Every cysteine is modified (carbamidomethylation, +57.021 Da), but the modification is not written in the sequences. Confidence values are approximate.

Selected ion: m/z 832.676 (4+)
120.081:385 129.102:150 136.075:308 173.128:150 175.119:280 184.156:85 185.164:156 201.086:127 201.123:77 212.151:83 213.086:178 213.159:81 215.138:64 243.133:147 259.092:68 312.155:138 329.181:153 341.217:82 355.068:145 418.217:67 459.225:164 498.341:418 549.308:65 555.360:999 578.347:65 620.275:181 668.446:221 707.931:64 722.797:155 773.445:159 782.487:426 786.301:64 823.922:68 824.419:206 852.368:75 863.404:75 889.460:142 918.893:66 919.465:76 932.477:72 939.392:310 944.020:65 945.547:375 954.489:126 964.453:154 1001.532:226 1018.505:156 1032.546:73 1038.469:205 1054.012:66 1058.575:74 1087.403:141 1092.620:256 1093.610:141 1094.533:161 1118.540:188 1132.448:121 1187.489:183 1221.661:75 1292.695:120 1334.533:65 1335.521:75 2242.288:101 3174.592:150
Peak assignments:
* 175.119 = y1 +R
* 498.341 = y4 +PLI
* 555.360 = y5 +G
* 668.446 = y6 +I
* 782.487 = y7 +N
* 945.547 = y8 +Y
* 1092.620 = y9 +F
* 1221.661 = y10 +E
* 1292.695 = y11 +A
* 889.460 = b16(2+)
* 1018.505 = b18(2+) +EE
* 1054.012 = b19(2+) +A
* 1118.540 = b20(2+) +E
* 823.922 = b15-H2O(2+)
* 185.164 = internal LV-CO
* 201.086 = internal AE
* 213.159 = internal LV
* 215.138 = internal LE-CO
* 243.133 = internal LE
* 259.092 = internal EE
* 120.081 = Imm-F
* 136.075 = Imm-Y
Leading candidate: [+42.0106]-HGKLVLDKDMAEEGVLEEAEFYNIGPLIR
Probability correct: 0.90
Modifications: acetylation on the N-terminus | Elemental formula: C149H235N37O47S | Calculated monoisotopic mass: 3326.6857 Da | Matched intensity: 50% | Protein: BTB/POZ domain-containing protein KCTD17 (KCTD17, Q8N5Z5) | Protein positions: 87-115 | Taxon: Homo sapiens

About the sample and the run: The analysed material came from Homo sapiens. Protease for the digest: trypsin. Peptides were fragmented with HCD.